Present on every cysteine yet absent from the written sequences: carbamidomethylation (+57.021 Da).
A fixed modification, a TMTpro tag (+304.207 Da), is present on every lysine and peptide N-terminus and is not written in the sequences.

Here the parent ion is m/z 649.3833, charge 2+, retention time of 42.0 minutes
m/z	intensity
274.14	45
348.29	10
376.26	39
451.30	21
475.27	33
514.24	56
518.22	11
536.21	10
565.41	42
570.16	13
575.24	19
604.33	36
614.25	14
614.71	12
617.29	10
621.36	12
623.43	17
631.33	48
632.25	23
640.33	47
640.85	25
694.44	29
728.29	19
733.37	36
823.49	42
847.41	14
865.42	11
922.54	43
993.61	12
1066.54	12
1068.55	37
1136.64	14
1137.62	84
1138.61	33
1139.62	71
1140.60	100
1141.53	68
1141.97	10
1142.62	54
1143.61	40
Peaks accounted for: a(1) 348.29 | b(1) 376.26 | y(1) 451.30 | b(2) 475.27 | y(3) 565.41 | b(3) 604.33 | prec-H2O^2 640.33 | y(4) 694.44 | b(4) 733.37 | y(5) 823.49 | b(6) 847.41 | y(6) 922.54
First choice: AVEEGGK 99%
Modified residues: only the fixed ones; Calculated monoisotopic mass: 1296.7535 Da; Cleavages seen: 5 of 6; Species: Streptomyces formicae; Order not shown by the fragments: none

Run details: The biological source of the sample is Streptomyces formicae. Recorded for this sample: material: whole-cell biomass; medium: SFM agar; time: 5 days growth. Proteolysis was carried out with trypsin. Spectra from Orbitrap Eclipse, fragmentation method CID. Fragments were measured at unit resolution, so match them within 0.5 m/z.